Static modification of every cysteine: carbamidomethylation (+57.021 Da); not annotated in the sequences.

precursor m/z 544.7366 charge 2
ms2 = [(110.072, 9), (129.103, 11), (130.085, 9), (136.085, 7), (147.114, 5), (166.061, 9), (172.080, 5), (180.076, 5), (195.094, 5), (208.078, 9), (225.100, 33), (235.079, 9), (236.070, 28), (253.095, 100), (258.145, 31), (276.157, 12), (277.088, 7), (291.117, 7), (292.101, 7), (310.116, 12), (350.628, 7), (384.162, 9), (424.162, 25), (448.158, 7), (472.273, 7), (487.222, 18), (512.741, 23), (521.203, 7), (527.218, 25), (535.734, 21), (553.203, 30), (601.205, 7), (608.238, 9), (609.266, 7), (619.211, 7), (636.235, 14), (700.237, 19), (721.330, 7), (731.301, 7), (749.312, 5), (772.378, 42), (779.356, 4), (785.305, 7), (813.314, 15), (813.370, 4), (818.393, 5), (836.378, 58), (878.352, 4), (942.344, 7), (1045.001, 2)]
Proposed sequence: DHGNEM[+15.9949]IEK [0.99]
Mods: oxidation on M6; Monoisotopic mass: 1087.4604 Da; Explained intensity: 67%; Residues the ladder does not order: none
Peak labels:
147.114 → y1
276.157 → y2
779.356 → y6
836.378 → y7
487.222 → y8 2+
253.095 → b2
310.116 → b3
424.162 → b4
553.203 → b5
700.237 → b6
350.628 → b6 2+
813.314 → b7
942.344 → b8
129.103 → y1-H2O
130.085 → y1-NH3
258.145 → y2-H2O
235.079 → b2-H2O
292.101 → b3-H2O
636.235 → b6-CH4SO
225.100 → a2
512.741 → precursor-CH4SO 2+
535.734 → precursor-H2O 2+
277.088 → internal EM[+15.9949]
110.072 → H immonium

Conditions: The sample analysed here came from Arabidopsis thaliana. The study examines how the Raf-like kinases Raf36 and Raf22, which act downstream of SnRK2 kinases, shape abscisic acid (ABA) signalling in Arabidopsis. Phosphoproteomes of wild-type and raf22raf36-1 double mutant plants were compared to find proteins phosphorylated downstream of these kinases. Cleavage enzyme: trypsin. Run on TripleTOF 5600.